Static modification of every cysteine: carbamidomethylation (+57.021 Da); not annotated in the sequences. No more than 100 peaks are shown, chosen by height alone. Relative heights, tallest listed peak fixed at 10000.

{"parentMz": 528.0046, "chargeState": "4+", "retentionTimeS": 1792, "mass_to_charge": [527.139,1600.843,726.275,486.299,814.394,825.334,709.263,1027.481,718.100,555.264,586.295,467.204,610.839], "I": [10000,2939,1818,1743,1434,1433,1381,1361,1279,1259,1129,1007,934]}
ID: GEDHATDVLSM[Oxidation]SQHVPELK
Match confidence: low
Precursor neutral mass: 2107.989 Da
Marked peaks: y4 at 486.299, y10^2 at 586.295, b7 at 726.275, b8 +V at 825.334

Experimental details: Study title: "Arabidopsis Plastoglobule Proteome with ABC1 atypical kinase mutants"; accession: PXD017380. Derived from Arabidopsis thaliana. The sample: strain: Col-0; time: 2.5 weeks growth; medium: soil, 16 hour photoperiod. Protein cleavage by trypsin. Instrument = Q Exactive.